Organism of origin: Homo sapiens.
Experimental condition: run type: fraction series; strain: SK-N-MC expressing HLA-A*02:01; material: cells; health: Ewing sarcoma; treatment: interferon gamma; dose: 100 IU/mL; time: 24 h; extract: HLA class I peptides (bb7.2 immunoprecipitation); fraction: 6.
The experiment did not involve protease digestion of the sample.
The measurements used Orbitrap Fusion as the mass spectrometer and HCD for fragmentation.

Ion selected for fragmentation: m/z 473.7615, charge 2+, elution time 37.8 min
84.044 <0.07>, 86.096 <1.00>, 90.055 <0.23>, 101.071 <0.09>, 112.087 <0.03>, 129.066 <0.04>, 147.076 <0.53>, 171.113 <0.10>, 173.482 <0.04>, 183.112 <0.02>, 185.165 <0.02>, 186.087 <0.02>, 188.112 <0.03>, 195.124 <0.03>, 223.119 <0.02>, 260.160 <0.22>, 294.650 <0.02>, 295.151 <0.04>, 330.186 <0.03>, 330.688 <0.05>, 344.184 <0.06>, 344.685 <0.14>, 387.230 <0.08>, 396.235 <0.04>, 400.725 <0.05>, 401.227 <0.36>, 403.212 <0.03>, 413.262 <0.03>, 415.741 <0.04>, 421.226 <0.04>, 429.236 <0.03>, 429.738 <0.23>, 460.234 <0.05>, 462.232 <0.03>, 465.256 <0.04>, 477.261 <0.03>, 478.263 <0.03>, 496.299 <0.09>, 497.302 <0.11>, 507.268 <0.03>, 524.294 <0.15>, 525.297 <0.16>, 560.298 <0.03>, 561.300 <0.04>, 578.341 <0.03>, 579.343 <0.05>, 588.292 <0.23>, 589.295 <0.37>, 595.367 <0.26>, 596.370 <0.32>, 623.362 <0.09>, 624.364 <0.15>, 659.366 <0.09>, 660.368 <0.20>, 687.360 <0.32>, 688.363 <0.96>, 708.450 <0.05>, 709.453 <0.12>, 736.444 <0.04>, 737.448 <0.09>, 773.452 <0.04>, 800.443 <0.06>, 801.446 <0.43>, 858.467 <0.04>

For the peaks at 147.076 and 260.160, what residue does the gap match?
It works out to 113.084, which fits leucine or isoleucine (L/I) (residue mass 113.084).

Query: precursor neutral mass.
945.508 Da, which is the difference m/z − 1.00728 multiplied by 2.

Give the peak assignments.
84.044 = imm. Q-NH3; 86.096 = imm. L/I; 90.055 = y1+; 101.071 = imm. Q; 112.087 = imm. R-NH3; 129.066 = y2-H2O+; 147.076 = y2+; 260.160 = y3+; 294.650 = b5++; 344.184 = b6++; 396.235 = b4-CH4SO+; 400.725 = b7++; 403.212 = b3+; 429.236 = b8++; 460.234 = b4+; 524.294 = b5-CH4SO+; 560.298 = a5+; 588.292 = b5+; 623.362 = b6-CH4SO+; 659.366 = a6+; 687.360 = b6+; 736.444 = b7-CH4SO+; 800.443 = b7+

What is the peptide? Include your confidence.
RM[Oxidation]VGQVLGA
Confidence: 99%